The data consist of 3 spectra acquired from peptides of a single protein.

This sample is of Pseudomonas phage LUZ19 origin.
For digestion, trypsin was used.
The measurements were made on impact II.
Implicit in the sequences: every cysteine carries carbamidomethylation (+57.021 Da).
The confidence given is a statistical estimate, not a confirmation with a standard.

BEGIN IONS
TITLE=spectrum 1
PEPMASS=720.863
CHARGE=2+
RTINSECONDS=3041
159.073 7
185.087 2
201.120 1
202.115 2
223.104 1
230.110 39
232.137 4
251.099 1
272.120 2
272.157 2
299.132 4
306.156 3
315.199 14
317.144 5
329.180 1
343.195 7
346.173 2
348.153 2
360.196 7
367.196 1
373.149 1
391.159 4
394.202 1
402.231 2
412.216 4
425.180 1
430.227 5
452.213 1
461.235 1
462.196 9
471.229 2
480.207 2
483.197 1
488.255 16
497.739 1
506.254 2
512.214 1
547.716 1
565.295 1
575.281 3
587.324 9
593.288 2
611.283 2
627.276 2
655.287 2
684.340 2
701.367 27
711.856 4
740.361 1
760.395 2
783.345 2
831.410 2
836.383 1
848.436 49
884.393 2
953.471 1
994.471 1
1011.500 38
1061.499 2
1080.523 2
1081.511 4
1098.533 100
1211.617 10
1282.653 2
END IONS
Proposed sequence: TGAISYFNVQQGR [almost certain]
Fragment assignments: 202.115 -> a(3), 230.110 -> b(3), 232.137 -> y(2), 315.199 -> a(4), 329.180 -> int GAIS, 343.195 -> b(4), 360.196 -> y(3), 402.231 -> a(5), 412.216 -> b(5)-H2O, 425.180 -> int YFN, 430.227 -> b(5), 471.229 -> y(4)-NH3, 488.255 -> y(4), 497.739 -> y(8)-NH3(2+), 506.254 -> y(8)(2+), 512.214 -> int SYFN, 565.295 -> a(6), 575.281 -> b(6)-H2O, 587.324 -> y(5), 593.288 -> b(6), 684.340 -> y(6)-NH3, 701.367 -> y(6), 711.856 -> p-H2O(2+), 740.361 -> b(7), 831.410 -> y(7)-NH3, 836.383 -> b(8)-H2O, 848.436 -> y(7), 953.471 -> b(9), 994.471 -> y(8)-NH3, 1011.500 -> y(8), 1080.523 -> y(9)-H2O, 1081.511 -> b(10), 1098.533 -> y(9), 1211.617 -> y(10), 1282.653 -> y(11)

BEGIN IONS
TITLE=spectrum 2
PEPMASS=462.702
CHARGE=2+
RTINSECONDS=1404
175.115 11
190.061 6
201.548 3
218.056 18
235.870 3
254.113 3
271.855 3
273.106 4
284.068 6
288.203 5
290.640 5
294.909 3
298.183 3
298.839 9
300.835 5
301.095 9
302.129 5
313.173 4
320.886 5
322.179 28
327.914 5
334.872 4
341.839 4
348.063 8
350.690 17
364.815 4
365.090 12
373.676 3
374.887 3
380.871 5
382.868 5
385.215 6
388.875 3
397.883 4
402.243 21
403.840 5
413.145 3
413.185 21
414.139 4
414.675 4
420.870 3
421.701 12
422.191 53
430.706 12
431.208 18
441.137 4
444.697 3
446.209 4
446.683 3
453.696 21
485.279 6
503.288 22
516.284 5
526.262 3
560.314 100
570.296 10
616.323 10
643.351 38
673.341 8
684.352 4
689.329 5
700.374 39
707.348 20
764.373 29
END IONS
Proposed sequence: CGM(ox)GTNLR [almost certain]
Fragment assignments: 175.115 -> y(1), 190.061 -> a(2), 218.056 -> b(2), 288.203 -> y(2), 301.095 -> b(3)-CH4SO, 365.090 -> b(3), 373.676 -> y(7)-H2O(2+), 385.215 -> y(3)-NH3, 402.243 -> y(3), 430.706 -> p-CH4SO(2+), 453.696 -> p-H2O(2+), 485.279 -> y(4)-H2O, 503.288 -> y(4), 560.314 -> y(5), 643.351 -> y(6)-CH4SO, 689.329 -> y(6)-H2O, 700.374 -> y(7)-CH4SO, 707.348 -> y(6), 764.373 -> y(7)

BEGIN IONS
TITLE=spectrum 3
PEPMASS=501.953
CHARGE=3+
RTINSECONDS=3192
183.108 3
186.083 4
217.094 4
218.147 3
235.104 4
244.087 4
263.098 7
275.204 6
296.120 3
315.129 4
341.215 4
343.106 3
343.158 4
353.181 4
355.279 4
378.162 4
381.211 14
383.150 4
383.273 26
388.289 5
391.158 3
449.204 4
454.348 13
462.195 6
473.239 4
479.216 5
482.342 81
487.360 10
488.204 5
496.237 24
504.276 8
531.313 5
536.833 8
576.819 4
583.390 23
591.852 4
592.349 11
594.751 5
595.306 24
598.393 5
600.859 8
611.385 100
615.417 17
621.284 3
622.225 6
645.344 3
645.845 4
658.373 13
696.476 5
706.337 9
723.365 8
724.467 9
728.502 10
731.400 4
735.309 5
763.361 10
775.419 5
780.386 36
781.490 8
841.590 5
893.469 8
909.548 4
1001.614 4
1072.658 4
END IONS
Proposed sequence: RLLVELGQVDYAK [almost certain]
Fragment assignments: 218.147 -> y(2), 235.104 -> int YA, 343.158 -> int QVD, 353.181 -> y(6)-H2O(2+), 355.279 -> a(3), 378.162 -> int VDY, 381.211 -> y(3), 383.273 -> b(3), 449.204 -> int VDYA, 454.348 -> a(4), 479.216 -> y(4)-NH3, 482.342 -> b(4), 496.237 -> y(4), 583.390 -> a(5), 595.306 -> y(5), 611.385 -> b(5), 696.476 -> a(6), 706.337 -> y(6)-NH3, 723.365 -> y(6), 724.467 -> b(6), 763.361 -> y(7)-NH3, 780.386 -> y(7), 781.490 -> b(7), 893.469 -> y(8), 909.548 -> b(8)

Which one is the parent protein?
Tail fibre protein (gp41, A9J7D2).

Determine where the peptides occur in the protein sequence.
TGAISYFNVQQGR (106-118), RLLVELGQVDYAK (119-131), CGMGTNLR (185-192).

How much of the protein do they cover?
Coverage = 34/201 residues = 17%.